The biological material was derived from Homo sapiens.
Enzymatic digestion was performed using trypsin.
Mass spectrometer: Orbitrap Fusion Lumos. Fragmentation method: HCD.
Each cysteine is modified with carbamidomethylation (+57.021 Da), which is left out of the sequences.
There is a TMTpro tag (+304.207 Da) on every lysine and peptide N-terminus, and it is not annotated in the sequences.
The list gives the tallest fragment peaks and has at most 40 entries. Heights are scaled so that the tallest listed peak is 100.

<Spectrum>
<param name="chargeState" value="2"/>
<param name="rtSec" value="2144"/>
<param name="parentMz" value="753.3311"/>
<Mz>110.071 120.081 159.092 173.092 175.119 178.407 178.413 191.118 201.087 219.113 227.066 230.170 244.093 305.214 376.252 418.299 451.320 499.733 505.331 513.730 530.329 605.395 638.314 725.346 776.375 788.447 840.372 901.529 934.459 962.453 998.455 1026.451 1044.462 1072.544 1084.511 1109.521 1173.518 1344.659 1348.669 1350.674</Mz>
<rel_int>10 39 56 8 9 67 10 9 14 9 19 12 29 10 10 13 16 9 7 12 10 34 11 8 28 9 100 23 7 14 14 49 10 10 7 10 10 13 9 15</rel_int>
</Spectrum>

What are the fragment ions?
376.252 b1; 638.314 b3; 725.346 b4; 840.372 b5; 1026.451 b6; 1173.518 b7; 244.093 y2-H2O; 776.375 b5-CH4SO; 962.453 b6-CH4SO; 1109.521 b7-CH4SO; 998.455 a6; 173.092 int(AE-CO); 191.118 int(FA-CO); 201.087 int(AE); 219.113 int(FA); 120.081 F immonium; 159.092 W immonium; 305.214 tag ion

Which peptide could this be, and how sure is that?
#1 AM(ox)DSDWFAEN: 99%

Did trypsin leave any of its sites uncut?
Missed cleavages: none.